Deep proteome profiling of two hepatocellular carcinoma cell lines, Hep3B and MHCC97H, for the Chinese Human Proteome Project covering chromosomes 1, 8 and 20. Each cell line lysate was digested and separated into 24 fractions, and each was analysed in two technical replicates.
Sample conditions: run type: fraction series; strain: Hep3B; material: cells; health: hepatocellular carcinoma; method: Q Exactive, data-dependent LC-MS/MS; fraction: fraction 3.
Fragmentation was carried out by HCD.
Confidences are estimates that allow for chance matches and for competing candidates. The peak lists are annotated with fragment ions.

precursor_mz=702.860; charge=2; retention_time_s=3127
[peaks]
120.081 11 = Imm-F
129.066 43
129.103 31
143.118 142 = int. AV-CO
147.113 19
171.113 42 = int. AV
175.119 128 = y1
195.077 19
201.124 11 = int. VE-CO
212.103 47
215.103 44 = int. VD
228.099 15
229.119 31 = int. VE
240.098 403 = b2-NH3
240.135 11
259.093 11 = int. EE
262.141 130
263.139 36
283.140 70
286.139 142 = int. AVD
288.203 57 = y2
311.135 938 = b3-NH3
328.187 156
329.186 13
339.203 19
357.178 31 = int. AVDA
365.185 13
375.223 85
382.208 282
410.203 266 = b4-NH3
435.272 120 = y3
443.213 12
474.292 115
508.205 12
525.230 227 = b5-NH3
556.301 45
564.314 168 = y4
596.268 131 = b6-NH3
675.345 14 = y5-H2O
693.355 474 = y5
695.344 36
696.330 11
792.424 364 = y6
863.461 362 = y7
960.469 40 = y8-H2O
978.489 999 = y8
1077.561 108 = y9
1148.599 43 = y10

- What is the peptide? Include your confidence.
  QQAVDAVEEFLR (99%)

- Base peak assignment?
  The ion y8 gives the peak at m/z 978.489; it corresponds to the last 8 residues (DAVEEFLR), charge 1+.

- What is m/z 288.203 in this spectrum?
  Ion: y2. m/z: 288.203. Corresponds to the last 2 residues (LR), charge 1+.

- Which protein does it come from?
  Cytokine-like nuclear factor N-PAC (GLYR1, Q49A26), residues 80 to 91.

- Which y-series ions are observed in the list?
  y1, y2, y3, y4, y5, y6, y7, y8, y9 and y10.